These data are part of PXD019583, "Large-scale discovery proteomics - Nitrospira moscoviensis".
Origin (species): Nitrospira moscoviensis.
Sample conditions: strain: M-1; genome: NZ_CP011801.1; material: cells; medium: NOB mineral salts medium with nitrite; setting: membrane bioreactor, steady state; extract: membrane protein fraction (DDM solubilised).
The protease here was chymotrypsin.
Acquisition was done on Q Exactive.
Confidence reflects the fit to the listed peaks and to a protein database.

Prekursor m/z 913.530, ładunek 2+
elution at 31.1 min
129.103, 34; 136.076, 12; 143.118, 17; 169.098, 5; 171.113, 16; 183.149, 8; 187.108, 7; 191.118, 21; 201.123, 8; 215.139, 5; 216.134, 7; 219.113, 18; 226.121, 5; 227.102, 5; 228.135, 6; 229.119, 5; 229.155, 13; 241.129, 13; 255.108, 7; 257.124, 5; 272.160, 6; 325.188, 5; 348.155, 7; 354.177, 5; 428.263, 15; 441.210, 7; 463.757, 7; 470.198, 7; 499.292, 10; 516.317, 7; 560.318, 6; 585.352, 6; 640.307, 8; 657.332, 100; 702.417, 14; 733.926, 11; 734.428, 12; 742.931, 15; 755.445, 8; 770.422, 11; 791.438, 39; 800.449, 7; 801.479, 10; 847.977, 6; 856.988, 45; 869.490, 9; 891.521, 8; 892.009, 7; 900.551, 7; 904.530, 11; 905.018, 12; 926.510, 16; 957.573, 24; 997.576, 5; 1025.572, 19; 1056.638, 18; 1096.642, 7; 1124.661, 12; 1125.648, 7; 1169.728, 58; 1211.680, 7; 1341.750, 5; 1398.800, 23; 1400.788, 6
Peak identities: 516.317 [y(4)]; 702.417 [y(6)]; 801.479 [y(7)]; 900.551 [y(8)]; 957.573 [y(9)]; 1056.638 [y(10)]; 1169.728 [y(11)]; 1398.800 [y(14)]; 171.113 [b(2)]; 272.160 [b(3)]; 428.263 [b(4)]; 657.332 [b(7)]; 770.422 [b(8)]; 869.490 [b(9)]; 926.510 [b(10)]; 463.757 [b(10)(2+)]; 1025.572 [b(11)]; 1211.680 [b(13)]; 733.926 [b(15)(2+)]; 791.438 [b(16)(2+)]; 847.977 [b(17)(2+)]; 499.292 [y(4)-17]; 640.307 [b(7)-17]; 143.118 [a(2)]; 997.576 [a(11)]; 904.530 [prec-18(2+)]; 905.018 [prec-17(2+)]; 169.098 [int VS-18]; 187.108 [int VS]; 201.123 [int VT]; 229.119 [int DI]; 734.428 [b(15)(2+) iso1]
Shortlist:
* AVTRGGDIVGVVSVRDLL - firm, 99%
PTMs: none | Chemical formula: C79H140N24O25 | Explained intensity: 61% | Bond coverage: 14 of 17 | Protein match: CBS domain-containing protein (NITMOv2_1735, A0A0K2GB32) | Location: 103-120 | Neutral mass: 1825.045 Da | Order taken from the database: A1-V2, G5-D7